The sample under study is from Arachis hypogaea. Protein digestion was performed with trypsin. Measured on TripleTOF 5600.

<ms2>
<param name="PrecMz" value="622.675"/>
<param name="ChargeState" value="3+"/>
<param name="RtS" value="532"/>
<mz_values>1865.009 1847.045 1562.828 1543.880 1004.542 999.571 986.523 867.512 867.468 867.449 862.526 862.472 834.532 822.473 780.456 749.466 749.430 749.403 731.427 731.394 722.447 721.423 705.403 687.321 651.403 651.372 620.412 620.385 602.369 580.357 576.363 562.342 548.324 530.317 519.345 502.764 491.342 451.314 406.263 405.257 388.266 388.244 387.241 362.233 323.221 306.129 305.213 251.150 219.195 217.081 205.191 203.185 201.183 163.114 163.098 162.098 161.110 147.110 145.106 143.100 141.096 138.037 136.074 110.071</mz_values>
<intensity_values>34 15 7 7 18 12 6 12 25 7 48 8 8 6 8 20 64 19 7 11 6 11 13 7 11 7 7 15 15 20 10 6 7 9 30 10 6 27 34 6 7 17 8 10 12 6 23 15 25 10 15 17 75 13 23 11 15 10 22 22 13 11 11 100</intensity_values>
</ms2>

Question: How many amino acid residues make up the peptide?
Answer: 11 residues in total.

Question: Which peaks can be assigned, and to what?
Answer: 451.314 is y_1 | 580.357 is y_2 | 651.403 is y_3 | 867.468 is y_5 | 1004.542 is y_6 | 502.764 is y_6 2+ | 406.263 is b_1 | 519.345 is b_2 | 620.385 is b_3 | 749.430 is b_4 | 862.526 is b_5 | 999.571 is b_6 | 562.342 is y_2-H2O | 986.523 is y_6-H2O | 602.369 is b_3-H2O | 731.427 is b_4-H2O | 491.342 is a_2 | 217.081 is internal SE | 251.150 is internal IH | 110.071 is imm H | 305.213 is tag ion

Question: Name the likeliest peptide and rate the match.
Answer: {"(itraq8)-TITEIHSEAEK(itraq8)": "99%"}

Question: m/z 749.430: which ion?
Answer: You are looking at b_4 at m/z 749.430, which corresponds to the first 4 residues (TITE), charge 1+.

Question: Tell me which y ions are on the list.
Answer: y1, y2, y3, y5 and y6.

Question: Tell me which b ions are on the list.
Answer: b1, b2, b3, b4, b5 and b6.